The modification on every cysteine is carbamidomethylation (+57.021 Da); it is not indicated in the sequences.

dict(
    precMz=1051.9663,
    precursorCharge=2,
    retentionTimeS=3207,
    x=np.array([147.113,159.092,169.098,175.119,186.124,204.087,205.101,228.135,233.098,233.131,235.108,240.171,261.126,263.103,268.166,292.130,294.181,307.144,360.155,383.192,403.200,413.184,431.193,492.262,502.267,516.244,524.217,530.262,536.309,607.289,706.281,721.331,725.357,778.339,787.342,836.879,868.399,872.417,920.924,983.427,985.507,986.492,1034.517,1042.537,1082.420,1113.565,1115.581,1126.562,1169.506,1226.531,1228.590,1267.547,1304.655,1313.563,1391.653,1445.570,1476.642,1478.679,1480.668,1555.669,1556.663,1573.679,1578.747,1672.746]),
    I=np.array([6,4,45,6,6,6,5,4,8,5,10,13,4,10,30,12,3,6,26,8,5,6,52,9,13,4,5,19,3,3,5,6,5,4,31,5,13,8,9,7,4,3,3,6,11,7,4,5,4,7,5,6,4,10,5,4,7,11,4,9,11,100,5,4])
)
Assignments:
1573.679: y13
431.193: b4
169.098: internal-PA
787.342: y13++
268.166: internal-PAV
360.155: b3
530.262: b5
502.267: a5
868.399: y7
1556.663: y13-NH3
1313.563: y11
263.103: b2
235.108: a2
920.924: y16++
1555.669: y13-H2O
492.262: y4
983.427: y8
1226.531: y10
413.184: b4-H2O
147.113: y1
307.144: y2
186.124: internal-GK
721.331: y6
403.200: a4
836.879: y14++
233.131: internal-PY-CO
706.281: internal-PYSGWD
159.092: imm(W)
778.339: y13-H2O++
1672.746: y14
1169.506: y9
261.126: internal-PY
607.289: y5
Proposed sequence: DFPAVPYSGWDFNDGKCK
How sure: 99%
Modifications: only the fixed ones; Chemical formula: C96H131N23O29S; Calculated mass: 2101.9204 Da; Explained intensity: 72%; Bonds covered: 14 of 17; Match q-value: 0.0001; Neutral mass: 2101.918 Da; Order not shown by the fragments: D1-F2, P6-Y7, G15-K16

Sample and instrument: Digestion enzyme: trypsin.